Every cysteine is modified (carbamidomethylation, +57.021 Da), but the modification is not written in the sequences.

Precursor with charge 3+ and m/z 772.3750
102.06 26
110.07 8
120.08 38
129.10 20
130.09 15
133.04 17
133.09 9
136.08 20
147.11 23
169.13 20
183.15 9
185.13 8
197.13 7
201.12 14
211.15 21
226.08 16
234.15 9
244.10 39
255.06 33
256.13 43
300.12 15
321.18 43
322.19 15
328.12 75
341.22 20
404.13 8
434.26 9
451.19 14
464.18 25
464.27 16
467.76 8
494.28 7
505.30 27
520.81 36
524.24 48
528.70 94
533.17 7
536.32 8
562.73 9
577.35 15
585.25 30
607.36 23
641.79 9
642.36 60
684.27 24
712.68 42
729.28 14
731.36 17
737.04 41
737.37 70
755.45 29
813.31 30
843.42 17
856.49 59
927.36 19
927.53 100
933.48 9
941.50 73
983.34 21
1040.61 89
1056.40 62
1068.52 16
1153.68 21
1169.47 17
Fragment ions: 927.53: y9+ | 1040.61: y10+ | 941.50: y17++ | 642.36: y6+ | 856.49: y8+ | 321.18: y3+ | 520.81: y10++ | 755.45: y7+ | 505.30: y5+ | 102.06: imm(E) | 147.11: y1+ | 1153.68: y11+ | 129.10: y1-H2O+ | 133.04: imm(C(cam)) | 843.42: y15++ | 464.27: y9++ | 130.09: y1-NH3+ | 577.35: y11++ | 322.19: internal LHA | 434.26: y4+ | 234.15: y2+ | 110.07: imm(H) | 404.13: internal CEN | 533.17: internal CENE
Peptide matches: {"(ac)-M(ox)EDPVCENEILATLHAISSK": 0.99}
PTMs: acetylation on the N-terminus and oxidation on M1; Precursor mass error: +9.1 ppm; Bond coverage: 13 of 19; Protein match: Glycine dehydrogenase (decarboxylating), mitochondrial (GLDC, P23378); Protein positions: 107-126; Species: Homo sapiens; Observed mass: 2314.103 Da; Stretches of unproven order: M1-D3, P4-V5, C6-E9

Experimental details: Species: Homo sapiens. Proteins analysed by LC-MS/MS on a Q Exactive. Conditions of this sample: method: Q Exactive, LC-MS/MS. Digestion enzyme: trypsin. Fragmentation method: HCD.